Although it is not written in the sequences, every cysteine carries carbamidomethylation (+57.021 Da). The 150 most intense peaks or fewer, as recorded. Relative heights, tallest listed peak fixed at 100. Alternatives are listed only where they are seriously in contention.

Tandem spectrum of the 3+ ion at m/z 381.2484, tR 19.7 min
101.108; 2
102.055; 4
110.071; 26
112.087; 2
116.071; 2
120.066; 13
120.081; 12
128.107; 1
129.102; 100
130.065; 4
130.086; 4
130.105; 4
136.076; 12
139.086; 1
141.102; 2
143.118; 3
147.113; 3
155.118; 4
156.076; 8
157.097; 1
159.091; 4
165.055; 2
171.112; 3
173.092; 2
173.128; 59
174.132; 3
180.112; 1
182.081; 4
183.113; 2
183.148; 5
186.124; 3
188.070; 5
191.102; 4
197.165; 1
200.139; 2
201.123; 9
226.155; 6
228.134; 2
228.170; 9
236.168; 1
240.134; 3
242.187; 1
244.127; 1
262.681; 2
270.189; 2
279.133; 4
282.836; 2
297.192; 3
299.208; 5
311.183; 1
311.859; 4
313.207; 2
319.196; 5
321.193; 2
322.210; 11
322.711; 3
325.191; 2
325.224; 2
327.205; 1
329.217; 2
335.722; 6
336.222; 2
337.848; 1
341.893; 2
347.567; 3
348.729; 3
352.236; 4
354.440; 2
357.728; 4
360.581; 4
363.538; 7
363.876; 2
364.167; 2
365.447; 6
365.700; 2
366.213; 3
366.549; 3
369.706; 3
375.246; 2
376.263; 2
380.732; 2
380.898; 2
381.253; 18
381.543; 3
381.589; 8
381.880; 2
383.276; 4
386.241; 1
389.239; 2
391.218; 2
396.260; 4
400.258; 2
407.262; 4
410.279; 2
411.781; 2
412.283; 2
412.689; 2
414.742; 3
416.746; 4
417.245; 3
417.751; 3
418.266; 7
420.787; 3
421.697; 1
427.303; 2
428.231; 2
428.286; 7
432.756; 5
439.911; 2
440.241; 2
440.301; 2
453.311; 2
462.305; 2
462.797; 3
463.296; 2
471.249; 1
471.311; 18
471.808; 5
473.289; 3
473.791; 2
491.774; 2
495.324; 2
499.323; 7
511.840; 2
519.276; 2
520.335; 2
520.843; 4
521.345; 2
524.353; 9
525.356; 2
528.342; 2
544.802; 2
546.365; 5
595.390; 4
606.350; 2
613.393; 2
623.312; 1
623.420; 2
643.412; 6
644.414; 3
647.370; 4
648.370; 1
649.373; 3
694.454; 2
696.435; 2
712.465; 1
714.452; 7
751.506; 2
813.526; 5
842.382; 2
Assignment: SLKVAPKVKAT (confidence 99%)
Formula: C52H96N14O14; Bonds covered: 10 of 10; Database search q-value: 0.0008; Protein match: Cytochrome b-c1 complex subunit 2, mitochondrial (UQCRC2, P22695); Protein's organism: Homo sapiens; Precursor neutral mass: 1140.723 Da; Order not shown by the fragments: none
Peaks accounted for:
101.108: immonium K
102.055: y1-H2O
120.066: y1
173.092: y2-H2O
173.128: a2
174.132: a2 iso1
183.113: b2-H2O
191.102: y2
201.123: b2
297.192: int(APK)
299.208: int(KVA)
313.207: y6-H2O++
319.196: y3
322.210: y6++
322.711: y6++ iso1
325.224: int(PKV)
329.217: b3
352.236: y10+++
357.728: y7++
375.246: p-H2O+++
396.260: int(KVAP)
400.258: y4-H2O
407.262: y8++
410.279: b4-H2O
418.266: y4
427.303: int(KVKA)
428.286: b4
462.305: y9-H2O++
462.797: y9-NH3++
463.296: y9-NH3++ iso1
471.311: y9++
471.808: y9++ iso1
499.323: b5
511.840: b10++
524.353: int(PKVKA)
525.356: int(PKVKA) iso1
546.365: y5
643.412: y6
644.414: y6 iso1
696.435: y7-H2O
714.452: y7
813.526: y8

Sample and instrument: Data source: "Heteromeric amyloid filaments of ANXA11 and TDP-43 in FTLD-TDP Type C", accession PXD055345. The material is from Homo sapiens. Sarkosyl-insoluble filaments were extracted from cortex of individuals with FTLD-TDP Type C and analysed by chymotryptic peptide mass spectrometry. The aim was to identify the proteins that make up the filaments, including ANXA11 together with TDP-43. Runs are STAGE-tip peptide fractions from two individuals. Recorded for this sample: material: prefrontal cortex, sarkosyl-insoluble filament extract; clinical group: FTLD-TDP type C; extract: sarkosyl-insoluble, chymotrypsin digest; fraction: 4. The proteins underwent chymotrypsin digestion. The instrument in this experiment was Q Exactive Plus; ions were fragmented by HCD.